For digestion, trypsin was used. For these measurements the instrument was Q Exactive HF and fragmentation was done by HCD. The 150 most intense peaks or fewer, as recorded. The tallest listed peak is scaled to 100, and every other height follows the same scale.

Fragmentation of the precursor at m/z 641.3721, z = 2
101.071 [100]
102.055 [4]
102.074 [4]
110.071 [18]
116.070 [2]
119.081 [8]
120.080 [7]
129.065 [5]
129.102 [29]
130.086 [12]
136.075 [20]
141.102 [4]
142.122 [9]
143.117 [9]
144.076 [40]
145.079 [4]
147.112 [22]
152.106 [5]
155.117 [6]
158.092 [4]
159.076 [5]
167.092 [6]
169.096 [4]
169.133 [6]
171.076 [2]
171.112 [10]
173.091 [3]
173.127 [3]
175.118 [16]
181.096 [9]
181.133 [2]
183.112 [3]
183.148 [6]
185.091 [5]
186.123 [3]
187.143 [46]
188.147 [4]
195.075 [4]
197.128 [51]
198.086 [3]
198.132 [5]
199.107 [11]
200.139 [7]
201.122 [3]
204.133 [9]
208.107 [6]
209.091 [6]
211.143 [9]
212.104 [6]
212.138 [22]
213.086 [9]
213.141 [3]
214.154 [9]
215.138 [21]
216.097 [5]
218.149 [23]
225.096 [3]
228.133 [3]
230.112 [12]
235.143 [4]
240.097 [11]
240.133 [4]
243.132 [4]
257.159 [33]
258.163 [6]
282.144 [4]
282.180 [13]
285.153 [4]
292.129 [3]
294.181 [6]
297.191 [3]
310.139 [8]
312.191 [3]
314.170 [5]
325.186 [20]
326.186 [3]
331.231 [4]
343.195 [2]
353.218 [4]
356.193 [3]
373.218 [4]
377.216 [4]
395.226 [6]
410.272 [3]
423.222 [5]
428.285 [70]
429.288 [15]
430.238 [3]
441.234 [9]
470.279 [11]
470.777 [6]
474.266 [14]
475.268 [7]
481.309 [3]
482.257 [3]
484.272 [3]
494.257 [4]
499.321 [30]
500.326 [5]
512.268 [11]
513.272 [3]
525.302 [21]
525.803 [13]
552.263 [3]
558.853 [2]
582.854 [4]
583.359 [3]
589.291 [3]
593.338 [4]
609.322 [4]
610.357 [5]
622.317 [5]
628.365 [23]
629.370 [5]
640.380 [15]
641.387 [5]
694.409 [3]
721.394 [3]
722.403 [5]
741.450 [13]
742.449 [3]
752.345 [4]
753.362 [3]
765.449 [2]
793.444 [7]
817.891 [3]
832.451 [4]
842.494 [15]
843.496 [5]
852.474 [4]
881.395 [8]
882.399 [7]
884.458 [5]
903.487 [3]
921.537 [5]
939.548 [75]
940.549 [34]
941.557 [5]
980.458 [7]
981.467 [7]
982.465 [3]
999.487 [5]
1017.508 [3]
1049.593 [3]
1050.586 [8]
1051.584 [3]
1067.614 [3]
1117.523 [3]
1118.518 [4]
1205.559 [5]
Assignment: LTQPTLEAPLAK [99%]
PTMs: none
Formula: C58H100N14O18
Calculated mass: 1280.7340 Da
Share of listed intensity explained: 62%
Bonds covered: 10 of 11
Neutral mass: 1280.730 Da
Stretches of unproven order: L1-T2
Fragment ions: Q immonium = 101.071 | y9 = 939.548 | y4 = 428.285 | b2-18 = 197.128 | a2 = 187.143 | y9 M+1 = 940.549 | y5 = 499.321 | y1-18 = 129.102 | y6 = 628.365 | y2 = 218.149 | y1 = 147.112 | b2 = 215.138 | y10-18^2+ = 525.302 | b3-18 = 325.186 | y8 = 842.494 | y4 M+1 = 429.288 | internal APL = 282.180 | y7 = 741.450 | y10-18^2+ M+1 = 525.803 | internal TQ = 230.112 | y1-17 = 130.086 | internal PTLEA = 512.268 | y9^2+ = 470.279 | internal PT = 199.107 | internal PT-28 = 171.112 | internal PT-18 = 181.096 | internal PTLE = 441.234 | internal PL = 211.143 | y10-17 = 1050.586 | y2-18 = 200.139 | internal TQ-18 = 212.104 | internal PTL-18 = 294.181 | internal PL-28 = 183.148 | y9^2+ M+1 = 470.777 | y9 M+2 = 941.557 | y8 M+1 = 843.496 | y5 M+1 = 500.326 | b4-17 = 423.222 | y9-18 = 921.537 | y6-18 = 610.357 | y6 M+1 = 629.370 | internal LEA = 314.170 | b2-18 M+1 = 198.132 | E immonium = 102.055 | internal AP-28 = 141.102 | internal LE = 243.132 | a2 M+1 = 188.147 | internal AP = 169.096 | y3 = 331.231 | internal APLA = 353.218 | internal PTLEAP = 609.322 | Q immonium M+1 = 102.074 | y7 M+1 = 742.449 | y2-17 = 201.122 | y4-18 = 410.272 | internal PTLEA M+1 = 513.272 | y10 = 1067.614 | internal PTL = 312.191 | y10-17 M+1 = 1051.584 | y10-18 = 1049.593 | b3 = 343.195